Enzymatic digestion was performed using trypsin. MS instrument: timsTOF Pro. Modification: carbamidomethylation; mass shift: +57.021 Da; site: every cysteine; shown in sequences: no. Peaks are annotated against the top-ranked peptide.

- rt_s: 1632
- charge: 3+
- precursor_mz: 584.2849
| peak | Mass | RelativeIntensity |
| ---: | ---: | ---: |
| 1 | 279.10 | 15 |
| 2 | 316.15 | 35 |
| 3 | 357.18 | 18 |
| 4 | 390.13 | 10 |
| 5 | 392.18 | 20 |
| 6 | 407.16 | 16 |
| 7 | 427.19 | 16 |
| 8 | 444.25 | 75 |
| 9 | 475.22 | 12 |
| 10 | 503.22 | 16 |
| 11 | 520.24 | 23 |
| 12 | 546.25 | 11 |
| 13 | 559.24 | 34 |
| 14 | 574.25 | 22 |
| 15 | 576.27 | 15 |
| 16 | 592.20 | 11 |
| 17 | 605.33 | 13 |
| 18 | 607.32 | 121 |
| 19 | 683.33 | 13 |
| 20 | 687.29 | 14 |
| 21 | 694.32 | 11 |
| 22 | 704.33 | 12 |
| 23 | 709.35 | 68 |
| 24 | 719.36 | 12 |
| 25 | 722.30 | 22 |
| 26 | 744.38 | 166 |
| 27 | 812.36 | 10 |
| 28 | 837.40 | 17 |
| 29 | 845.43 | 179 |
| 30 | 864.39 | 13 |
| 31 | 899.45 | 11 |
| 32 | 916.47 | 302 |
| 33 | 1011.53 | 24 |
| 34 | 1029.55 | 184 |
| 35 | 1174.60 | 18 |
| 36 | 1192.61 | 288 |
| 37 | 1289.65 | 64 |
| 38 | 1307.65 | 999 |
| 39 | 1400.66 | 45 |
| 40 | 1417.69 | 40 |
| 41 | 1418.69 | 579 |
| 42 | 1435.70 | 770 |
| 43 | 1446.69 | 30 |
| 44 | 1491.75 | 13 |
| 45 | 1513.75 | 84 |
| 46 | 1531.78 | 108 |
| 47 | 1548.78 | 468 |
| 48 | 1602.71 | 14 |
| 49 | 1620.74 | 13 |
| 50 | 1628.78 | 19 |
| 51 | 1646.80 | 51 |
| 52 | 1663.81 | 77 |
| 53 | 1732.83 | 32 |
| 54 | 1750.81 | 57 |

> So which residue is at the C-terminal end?
Residue: arginine (R).

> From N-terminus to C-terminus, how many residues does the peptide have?
It contains 15 residues.

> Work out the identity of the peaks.
1307.65	y11
1435.70	y12
1418.69	y12-NH3
1548.78	y13
916.47	y8
1192.61	y10
1029.55	y9
845.43	y7
744.38	y6
607.32	y5
1663.81	y14
709.35	y12-H2O 2+
1646.80	y14-NH3
1417.69	y12-H2O
316.15	b3
559.24	b5
722.30	b6
392.18	int DYI
357.18	int DLQ
1174.60	y10-H2O
427.19	b4-NH3
407.16	int QDY
279.10	int DY
899.45	y8-NH3

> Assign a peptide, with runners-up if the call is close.
SDLQDYIATHYTAPR, almost certain, 99%

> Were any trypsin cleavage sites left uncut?
Zero.

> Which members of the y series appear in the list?
y5, y6, y7, y8, y9, y10, y11, y12, y13 and y14.

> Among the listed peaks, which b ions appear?
b3, b5 and b6.